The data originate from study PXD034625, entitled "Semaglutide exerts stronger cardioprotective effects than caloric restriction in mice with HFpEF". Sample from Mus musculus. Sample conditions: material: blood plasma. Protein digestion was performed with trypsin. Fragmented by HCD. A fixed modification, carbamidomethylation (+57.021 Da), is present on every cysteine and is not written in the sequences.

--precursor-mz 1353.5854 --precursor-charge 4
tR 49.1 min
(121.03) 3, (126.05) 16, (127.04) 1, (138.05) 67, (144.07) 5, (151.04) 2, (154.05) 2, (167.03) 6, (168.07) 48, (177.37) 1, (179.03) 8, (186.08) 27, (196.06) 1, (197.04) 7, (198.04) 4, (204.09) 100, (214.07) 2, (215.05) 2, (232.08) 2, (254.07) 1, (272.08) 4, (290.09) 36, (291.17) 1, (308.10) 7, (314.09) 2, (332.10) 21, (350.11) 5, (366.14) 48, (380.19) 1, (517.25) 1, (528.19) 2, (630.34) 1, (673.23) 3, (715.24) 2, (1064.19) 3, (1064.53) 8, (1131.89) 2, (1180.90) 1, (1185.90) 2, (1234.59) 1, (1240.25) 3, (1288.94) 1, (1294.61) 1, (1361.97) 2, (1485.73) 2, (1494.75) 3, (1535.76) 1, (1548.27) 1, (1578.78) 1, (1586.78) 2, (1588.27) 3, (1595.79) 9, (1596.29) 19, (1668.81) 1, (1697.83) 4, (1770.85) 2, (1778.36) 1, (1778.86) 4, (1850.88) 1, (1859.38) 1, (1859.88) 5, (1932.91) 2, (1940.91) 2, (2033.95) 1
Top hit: unknown
Measured neutral mass: 5410.312 Da